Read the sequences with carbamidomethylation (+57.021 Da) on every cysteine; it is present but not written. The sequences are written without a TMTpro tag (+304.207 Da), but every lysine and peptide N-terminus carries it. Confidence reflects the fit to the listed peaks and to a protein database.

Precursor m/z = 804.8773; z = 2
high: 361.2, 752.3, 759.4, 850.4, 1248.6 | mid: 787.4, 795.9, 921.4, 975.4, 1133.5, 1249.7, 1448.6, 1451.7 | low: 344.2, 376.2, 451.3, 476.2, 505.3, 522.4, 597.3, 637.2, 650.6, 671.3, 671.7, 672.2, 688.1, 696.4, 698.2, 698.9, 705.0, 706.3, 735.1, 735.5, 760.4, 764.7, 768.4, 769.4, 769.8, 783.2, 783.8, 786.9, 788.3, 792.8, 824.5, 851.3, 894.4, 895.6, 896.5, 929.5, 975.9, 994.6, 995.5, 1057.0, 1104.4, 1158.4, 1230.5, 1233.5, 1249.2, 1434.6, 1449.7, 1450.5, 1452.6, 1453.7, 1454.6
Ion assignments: 361.2 (y2) | 476.2 (y3) | 759.4 (y6) | 1104.4 (y9) | 1233.5 (y10) | 376.2 (b1) | 505.3 (b2) | 850.4 (b5) | 921.4 (b6) | 1133.5 (b8) | 1248.6 (b9) | 1434.6 (b10) | 344.2 (y2-NH3) | 671.3 (y5-NH3) | 1230.5 (b9-H2O) | 795.9 (prec-H2O++) | 760.4 (y6 M+1) | 851.3 (b5 M+1)
Peptide call: AETEDAPDDWR (confident, 99%)
Mods: only the fixed ones; Mass error: +0.8 ppm; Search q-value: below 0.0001; Protein's organism: Streptomyces formicae; Observed mass: 1607.740 Da; Order not shown by the fragments: T3-D5, P7-D8

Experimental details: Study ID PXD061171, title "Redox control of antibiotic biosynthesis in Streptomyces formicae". The biological source of the sample is Streptomyces formicae. Conditions of this sample: material: whole-cell biomass; medium: SFM agar; time: 5 days growth. Digestion protease: trypsin. Instrument and fragmentation method: Orbitrap Eclipse, CID. MS2 resolution: low (0.5 m/z tolerance).